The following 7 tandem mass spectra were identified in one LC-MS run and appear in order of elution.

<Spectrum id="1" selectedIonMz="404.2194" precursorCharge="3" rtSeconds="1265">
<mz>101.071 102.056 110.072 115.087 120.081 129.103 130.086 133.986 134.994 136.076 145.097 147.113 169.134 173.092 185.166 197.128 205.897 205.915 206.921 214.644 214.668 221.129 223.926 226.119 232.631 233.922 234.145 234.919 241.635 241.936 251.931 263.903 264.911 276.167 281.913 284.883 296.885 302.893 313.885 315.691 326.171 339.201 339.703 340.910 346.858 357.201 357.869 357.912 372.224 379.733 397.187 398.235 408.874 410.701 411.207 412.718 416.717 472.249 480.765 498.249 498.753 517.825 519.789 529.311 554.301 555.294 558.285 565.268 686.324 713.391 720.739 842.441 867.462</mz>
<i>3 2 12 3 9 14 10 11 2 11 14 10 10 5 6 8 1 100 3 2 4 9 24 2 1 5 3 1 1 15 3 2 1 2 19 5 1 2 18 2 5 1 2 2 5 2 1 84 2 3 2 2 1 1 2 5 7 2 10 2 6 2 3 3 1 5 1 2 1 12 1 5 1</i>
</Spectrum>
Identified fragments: 102.056: imm(E); 129.103: y1-18; 130.086: y1-17; 145.097: a2; 147.113: y1; 173.092: b2; 346.858: y9(3+); 357.201: y6(2+); 412.718: y7-18(2+); 498.249: b5; 519.789: y9(2+); 529.311: y4; 555.294: y10(2+); 713.391: y6; 842.441: y7
Potential peptides:
- TAPVEPSPERK	probable, 90%
Calculated monoisotopic mass: 1209.6354 Da; From protein: Consortin (Cnst, Q8CBC4)

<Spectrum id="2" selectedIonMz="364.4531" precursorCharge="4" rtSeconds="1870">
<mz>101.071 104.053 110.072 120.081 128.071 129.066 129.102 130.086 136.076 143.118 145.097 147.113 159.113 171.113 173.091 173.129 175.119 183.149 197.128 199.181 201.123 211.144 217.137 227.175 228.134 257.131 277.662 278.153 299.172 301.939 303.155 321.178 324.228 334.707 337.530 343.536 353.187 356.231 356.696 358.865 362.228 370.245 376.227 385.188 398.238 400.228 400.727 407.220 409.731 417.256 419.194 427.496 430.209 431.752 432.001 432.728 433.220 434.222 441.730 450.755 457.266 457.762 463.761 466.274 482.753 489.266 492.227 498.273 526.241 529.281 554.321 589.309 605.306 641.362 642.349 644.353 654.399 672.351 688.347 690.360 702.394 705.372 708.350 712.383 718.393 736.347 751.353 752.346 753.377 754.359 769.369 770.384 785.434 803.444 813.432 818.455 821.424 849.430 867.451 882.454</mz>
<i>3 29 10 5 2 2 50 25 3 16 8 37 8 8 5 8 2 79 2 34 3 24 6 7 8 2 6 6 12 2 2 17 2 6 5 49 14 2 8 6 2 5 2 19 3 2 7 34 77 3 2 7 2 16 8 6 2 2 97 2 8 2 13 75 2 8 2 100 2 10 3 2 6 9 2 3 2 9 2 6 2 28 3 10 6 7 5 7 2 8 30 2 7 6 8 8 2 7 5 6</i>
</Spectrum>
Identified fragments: 104.053: imm(M); 110.072: imm(H); 129.102: y1-18; 130.086: y1-17; 143.118: a2; 147.113: y1; 171.113: b2; 228.134: VAG internal; 277.662: y4(2+); 299.172: b4; 321.178: y5(2+); 353.187: y9(3+); 356.696: y6(2+); 370.245: a5; 398.238: b5; 400.228: y3-17; 407.220: y7(2+); 417.256: y3; 463.761: y8(2+); 529.281: b6; 554.321: y4; 712.383: y6; 813.432: y7
Potential peptides:
- AVAGVMITASHNRK	confident, 99%
Calculated monoisotopic mass: 1453.7824 Da; From protein: Glucose 1,6-bisphosphate synthase (Pgm2l1, Q8CAA7)

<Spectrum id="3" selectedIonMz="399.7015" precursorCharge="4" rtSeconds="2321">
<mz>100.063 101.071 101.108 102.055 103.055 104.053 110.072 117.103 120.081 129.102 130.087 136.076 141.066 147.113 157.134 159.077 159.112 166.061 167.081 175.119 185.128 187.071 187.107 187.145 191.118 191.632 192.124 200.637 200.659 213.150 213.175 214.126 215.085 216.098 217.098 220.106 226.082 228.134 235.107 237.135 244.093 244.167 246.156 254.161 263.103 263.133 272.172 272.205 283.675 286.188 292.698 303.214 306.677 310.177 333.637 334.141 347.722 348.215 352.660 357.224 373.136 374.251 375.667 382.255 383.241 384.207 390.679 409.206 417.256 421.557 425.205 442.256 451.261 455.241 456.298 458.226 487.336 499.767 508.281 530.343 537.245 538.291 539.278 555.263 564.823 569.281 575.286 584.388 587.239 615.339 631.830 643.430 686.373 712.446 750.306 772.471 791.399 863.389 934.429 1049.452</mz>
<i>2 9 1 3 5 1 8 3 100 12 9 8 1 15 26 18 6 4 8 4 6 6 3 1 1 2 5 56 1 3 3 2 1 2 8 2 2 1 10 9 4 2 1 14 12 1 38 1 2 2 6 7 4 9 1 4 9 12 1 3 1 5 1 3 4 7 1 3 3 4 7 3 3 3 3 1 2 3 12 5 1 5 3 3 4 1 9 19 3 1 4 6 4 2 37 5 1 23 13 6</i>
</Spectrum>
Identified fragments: 101.108: imm(K); 102.055: imm(E); 120.081: imm(F); 129.102: y1-18; 130.087: y1-17; 136.076: imm(Y); 147.113: y1; 192.124: y3-17(2+); 200.637: y3(2+); 235.107: a2; 263.103: b2; 286.188: y2-17; 303.214: y2; 334.141: b3; 382.255: y3-18; 383.241: y3-17; 421.557: y10(3+); 575.286: y9(2+); 631.830: y10(2+)
Potential peptides:
- FDAIYRGEEDPRK	confident, 99%
Calculated monoisotopic mass: 1594.7740 Da; From protein: Calcium-dependent secretion activator 1 (Cadps, Q80TJ1)

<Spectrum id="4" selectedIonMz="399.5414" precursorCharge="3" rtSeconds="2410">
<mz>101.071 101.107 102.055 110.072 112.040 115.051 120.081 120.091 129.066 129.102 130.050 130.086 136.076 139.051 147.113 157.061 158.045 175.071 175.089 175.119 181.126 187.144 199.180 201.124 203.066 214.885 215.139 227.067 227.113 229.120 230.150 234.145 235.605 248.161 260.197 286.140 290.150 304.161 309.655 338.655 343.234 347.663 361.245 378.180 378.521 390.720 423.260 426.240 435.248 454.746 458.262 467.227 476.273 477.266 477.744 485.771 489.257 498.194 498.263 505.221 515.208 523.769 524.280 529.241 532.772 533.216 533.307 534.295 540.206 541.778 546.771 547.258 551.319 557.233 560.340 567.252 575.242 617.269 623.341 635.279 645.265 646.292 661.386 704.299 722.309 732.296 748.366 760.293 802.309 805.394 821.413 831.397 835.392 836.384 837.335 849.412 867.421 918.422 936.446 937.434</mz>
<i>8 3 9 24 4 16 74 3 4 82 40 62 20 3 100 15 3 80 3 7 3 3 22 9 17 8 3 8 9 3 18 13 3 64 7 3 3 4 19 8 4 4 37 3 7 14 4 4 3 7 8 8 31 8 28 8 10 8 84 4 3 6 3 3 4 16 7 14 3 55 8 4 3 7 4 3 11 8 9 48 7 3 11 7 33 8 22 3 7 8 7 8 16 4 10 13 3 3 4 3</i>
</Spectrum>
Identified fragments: 101.071: imm(Q); 101.107: imm(K); 129.102: y1-18; 130.086: y1-17; 136.076: imm(Y); 147.113: y1; 260.197: y2; 423.260: y3; 505.221: a5; 515.208: b5-18; 533.216: b5; 533.307: y4-18; 534.295: y4-17; 551.319: y4; 646.292: b6
Potential peptides:
- TGRDCIQYIK	confident, 99%
Calculated monoisotopic mass: 1195.6019 Da; From protein: Structural maintenance of chromosomes protein 1A (Smc1a, Q9CU62)

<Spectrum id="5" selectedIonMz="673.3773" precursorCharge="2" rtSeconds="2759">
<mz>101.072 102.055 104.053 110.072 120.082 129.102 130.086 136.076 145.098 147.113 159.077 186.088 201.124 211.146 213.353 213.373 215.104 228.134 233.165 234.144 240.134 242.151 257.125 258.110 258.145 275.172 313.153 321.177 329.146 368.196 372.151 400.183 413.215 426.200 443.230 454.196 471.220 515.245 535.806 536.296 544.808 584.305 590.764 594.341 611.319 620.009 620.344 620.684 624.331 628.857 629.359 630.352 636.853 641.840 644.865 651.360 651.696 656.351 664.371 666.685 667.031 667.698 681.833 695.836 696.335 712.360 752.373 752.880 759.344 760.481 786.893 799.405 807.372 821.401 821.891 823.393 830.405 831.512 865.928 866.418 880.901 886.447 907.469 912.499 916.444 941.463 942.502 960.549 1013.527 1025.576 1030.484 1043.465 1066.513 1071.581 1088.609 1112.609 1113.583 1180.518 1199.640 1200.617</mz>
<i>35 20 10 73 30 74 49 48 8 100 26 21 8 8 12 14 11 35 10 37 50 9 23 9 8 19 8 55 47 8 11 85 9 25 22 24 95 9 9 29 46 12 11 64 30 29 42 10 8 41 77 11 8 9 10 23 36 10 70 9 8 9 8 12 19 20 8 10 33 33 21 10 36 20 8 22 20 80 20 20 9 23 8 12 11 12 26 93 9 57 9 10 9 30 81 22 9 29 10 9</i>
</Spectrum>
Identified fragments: 101.072: imm(Q); 102.055: imm(E); 129.102: y1-18; 130.086: y1-17; 147.113: y1; 159.077: b2; 234.144: y2; 240.134: b3-18; 258.110: EAG internal; 258.145: b3; 321.177: y3; 329.146: QEA internal; 368.196: b4-18; 515.245: b5; 535.806: y10-18(2+); 536.296: y10-17(2+); 544.808: y10(2+); 594.341: y11(2+); 644.865: y12(2+); 664.371: parent-18(2+); 799.405: b8; 831.512: y8; 912.499: b9; 960.549: y9; 1025.576: b10; 1071.581: y10-17; 1088.609: y10; 1112.609: b11; 1199.640: b12
Potential peptides:
- GTVQEAGRLLSSK	confident, 99%
Calculated monoisotopic mass: 1344.7361 Da; From protein: Ankyrin repeat and MYND domain-containing protein 2 (Ankmy2, Q3TPE9)

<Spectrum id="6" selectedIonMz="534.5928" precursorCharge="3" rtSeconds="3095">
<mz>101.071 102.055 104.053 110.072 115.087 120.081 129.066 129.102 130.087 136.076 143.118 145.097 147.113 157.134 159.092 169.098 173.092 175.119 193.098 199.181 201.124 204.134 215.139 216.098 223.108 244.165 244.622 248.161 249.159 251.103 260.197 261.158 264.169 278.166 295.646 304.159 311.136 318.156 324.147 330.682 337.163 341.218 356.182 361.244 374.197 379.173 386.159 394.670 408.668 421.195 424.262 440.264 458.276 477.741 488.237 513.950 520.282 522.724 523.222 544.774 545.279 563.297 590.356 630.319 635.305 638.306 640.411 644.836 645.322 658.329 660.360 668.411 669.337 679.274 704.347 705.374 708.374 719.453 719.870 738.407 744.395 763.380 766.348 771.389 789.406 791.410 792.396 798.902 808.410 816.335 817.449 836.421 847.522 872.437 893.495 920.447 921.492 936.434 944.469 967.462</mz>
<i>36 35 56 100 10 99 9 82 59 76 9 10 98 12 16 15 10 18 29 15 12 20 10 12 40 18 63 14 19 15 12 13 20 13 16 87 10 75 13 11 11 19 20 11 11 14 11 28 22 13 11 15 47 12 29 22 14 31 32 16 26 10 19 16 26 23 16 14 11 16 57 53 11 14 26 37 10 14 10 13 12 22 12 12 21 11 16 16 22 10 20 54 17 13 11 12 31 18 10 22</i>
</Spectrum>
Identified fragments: 101.071: imm(Q); 104.053: imm(M); 110.072: imm(H); 120.081: imm(F); 129.102: y1-18; 130.087: y1-17; 147.113: y1; 244.622: b4(2+); 248.161: y2; 318.156: b5(2+); 356.182: b3-18; 361.244: y3; 374.197: b3; 488.237: b4; 590.356: y5; 635.305: b5; 705.374: y6; 766.348: b6; 836.421: y7; 967.462: y8
Potential peptides:
- HVHNFMMDTQLTK	confident, 99%
Calculated monoisotopic mass: 1600.7490 Da

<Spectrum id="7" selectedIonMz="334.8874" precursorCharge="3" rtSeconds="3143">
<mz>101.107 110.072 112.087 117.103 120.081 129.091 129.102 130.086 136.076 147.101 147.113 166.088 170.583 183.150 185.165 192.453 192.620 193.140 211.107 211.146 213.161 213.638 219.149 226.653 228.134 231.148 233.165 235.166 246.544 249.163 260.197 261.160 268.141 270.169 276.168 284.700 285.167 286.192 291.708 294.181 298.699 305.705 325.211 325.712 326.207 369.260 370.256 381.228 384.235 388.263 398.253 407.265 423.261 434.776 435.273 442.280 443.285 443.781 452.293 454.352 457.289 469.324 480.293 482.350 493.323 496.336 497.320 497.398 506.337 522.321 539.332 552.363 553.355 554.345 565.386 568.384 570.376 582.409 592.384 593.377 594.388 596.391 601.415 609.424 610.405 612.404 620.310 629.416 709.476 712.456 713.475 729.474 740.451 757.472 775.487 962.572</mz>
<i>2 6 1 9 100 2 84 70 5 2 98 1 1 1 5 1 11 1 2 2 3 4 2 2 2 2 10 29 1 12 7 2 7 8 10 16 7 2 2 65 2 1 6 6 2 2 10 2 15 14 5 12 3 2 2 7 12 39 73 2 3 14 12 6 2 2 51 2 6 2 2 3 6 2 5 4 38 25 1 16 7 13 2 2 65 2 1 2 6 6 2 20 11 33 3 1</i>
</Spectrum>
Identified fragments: 101.107: imm(K); 112.087: imm(R-17); 120.081: imm(F); 129.102: y1-18; 130.086: y1-17; 147.113: y1; 185.165: IV-28 internal; 192.620: b3(2+); 211.107: b2-17; 213.161: IV internal; 228.134: b2; 233.165: IF-28 internal; 249.163: b4(2+); 261.160: IF internal; 276.168: y2-18; 285.167: QR internal; 294.181: y2; 298.699: b5(2+); 369.260: RIV internal; 384.235: b3; 388.263: y6(2+); 398.253: QRI internal; 407.265: y3; 443.781: y7-17(2+); 452.293: y7(2+); 469.324: a4; 480.293: b4-17; 497.320: b4; 506.337: y4; 596.391: b5; 709.476: b6
Potential peptides:
- VQRIVIFK	confident, 99%
Calculated monoisotopic mass: 1001.6386 Da; From protein: Heterogeneous nuclear ribonucleoprotein L-like (Hnrnpll, Q921F4)

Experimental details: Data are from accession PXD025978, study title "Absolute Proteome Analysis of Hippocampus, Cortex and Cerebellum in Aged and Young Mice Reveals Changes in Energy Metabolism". The biological source of the sample is Mus musculus. Brain regions lysed in SDS; MED FASP digestion with LysC then trypsin without cysteine alkylation; LC-MS/MS on Q Exactive HF; MaxQuant analysis with total protein approach quantification. Conditions of this sample: strain: C57BL/10J; extract: SDS lysate, MED FASP LysC and trypsin digest. The protease used was trypsin. The fragmentation method was HCD, and the measurements were made on Q Exactive HF.